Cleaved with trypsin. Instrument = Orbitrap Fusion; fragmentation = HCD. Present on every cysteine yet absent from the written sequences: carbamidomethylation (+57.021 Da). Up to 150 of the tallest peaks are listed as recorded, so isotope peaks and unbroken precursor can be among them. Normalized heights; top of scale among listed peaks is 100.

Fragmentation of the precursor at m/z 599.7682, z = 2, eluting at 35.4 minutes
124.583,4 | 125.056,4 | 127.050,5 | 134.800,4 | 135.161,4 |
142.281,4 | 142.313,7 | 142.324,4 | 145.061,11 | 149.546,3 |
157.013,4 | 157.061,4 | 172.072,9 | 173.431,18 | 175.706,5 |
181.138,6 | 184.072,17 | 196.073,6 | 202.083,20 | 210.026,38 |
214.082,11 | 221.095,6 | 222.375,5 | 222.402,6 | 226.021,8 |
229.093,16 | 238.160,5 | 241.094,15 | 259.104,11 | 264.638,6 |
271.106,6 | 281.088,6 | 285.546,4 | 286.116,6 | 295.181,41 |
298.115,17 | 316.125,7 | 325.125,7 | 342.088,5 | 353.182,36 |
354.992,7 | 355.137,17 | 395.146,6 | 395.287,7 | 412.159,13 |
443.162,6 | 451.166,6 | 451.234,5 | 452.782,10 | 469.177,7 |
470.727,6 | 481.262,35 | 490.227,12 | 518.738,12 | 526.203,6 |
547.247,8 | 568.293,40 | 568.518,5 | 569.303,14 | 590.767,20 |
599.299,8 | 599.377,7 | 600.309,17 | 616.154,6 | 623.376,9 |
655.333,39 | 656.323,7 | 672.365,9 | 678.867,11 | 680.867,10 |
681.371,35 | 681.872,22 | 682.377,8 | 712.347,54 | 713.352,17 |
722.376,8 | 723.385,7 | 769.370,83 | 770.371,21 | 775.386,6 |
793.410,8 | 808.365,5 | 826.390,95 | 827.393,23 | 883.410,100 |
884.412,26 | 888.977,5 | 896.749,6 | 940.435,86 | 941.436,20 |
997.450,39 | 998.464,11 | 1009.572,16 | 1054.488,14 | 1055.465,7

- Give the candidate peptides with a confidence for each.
  SGGGGGGGGSSWGGR(+6.02)
Confidence in the match: 99%

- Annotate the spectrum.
  b2-H2O 127.05
b2 145.06
int. GGG 172.07
y1 181.14
b3-H2O 184.07
b3 202.08
int. GGGG 229.09
y2 238.16
b4-H2O 241.09
b4 259.10
y3 295.18
b5-H2O 298.12
b5 316.13
b6-H2O 355.14
b7-H2O 412.16
b8-H2O 469.18
y11(2+) 470.73
y4 481.26
y12-H2O(2+) 490.23
y13-H2O(2+) 518.74
b9-H2O 526.20
y14-H2O(2+) 547.25
y5 568.29
prec-H2O(2+) 590.77
y6 655.33
y7 712.35
y7 13C 713.35
y8 769.37
y8 13C 770.37
y9 826.39
y9 13C 827.39
y10 883.41
y10 13C 884.41
y11 940.44
y11 13C 941.44
y12 997.45
y13 1054.49

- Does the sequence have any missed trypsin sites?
  No, none.